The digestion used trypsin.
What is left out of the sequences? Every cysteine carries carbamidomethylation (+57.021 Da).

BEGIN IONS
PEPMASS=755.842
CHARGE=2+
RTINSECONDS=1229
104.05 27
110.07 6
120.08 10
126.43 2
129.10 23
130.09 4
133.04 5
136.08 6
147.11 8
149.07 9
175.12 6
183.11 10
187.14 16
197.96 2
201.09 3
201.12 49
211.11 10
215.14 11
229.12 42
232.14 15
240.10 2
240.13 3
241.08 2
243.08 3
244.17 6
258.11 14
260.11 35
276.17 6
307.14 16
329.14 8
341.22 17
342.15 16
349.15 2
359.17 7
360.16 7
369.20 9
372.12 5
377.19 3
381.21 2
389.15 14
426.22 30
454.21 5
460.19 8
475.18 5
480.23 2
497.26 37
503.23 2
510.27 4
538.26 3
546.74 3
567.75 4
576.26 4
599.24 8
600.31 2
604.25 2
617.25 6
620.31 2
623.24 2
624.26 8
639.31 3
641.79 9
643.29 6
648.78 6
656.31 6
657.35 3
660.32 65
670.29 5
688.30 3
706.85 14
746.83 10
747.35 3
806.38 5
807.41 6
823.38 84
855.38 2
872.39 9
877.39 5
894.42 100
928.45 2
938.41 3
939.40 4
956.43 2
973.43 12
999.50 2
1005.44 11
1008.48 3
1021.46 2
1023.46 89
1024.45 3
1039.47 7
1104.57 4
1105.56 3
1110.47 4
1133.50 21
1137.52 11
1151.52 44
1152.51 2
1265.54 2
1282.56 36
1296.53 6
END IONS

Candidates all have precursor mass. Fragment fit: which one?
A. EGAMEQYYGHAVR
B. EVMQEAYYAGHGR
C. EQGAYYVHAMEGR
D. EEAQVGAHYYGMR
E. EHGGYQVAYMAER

Answer: B (EVMQEAYYAGHGR).

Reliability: confident
Annotated peaks: y1 at 175.12, y2 at 232.14, y3 at 369.20, y4 at 426.22, y5 at 497.26, y6 at 660.32, y7 at 823.38, y8 at 894.42, y9 at 1023.46, y10 at 1151.52, y10 2+ at 576.26, y11 at 1282.56, y11 2+ at 641.79, b2 at 229.12, b3 at 360.16, b5 at 617.25, b6 at 688.30, y6-NH3 at 643.29, y8-NH3 at 877.39, y9-H2O at 1005.44, y9-H2O 2+ at 503.23, y10-H2O at 1133.50, y10-NH3 2+ at 567.75, y11-NH3 at 1265.54, b2-H2O at 211.11, b3-H2O at 342.15, b5-H2O at 599.24, b6-H2O at 670.29, a2 at 201.12, precursor-H2O 2+ at 746.83, internal-EA at 201.09, internal-QE-H2O at 240.10, internal-QE at 258.11, internal-MQ at 260.11, internal-QEA at 329.14, internal-VMQ at 359.17, internal-MQE at 389.15, internal-MQEA at 460.19, Imm-H at 110.07, Imm-Y at 136.08
Probably co-isolated: TLADHTSETTFCK (2+, m/z 755.84): y1 at 147.11, b2 at 215.14, y2 at 307.14, y3 at 454.21, b5 at 538.26, b6 at 639.31, y5 at 656.31, b8 at 855.38, b9 at 956.43, y8 at 973.43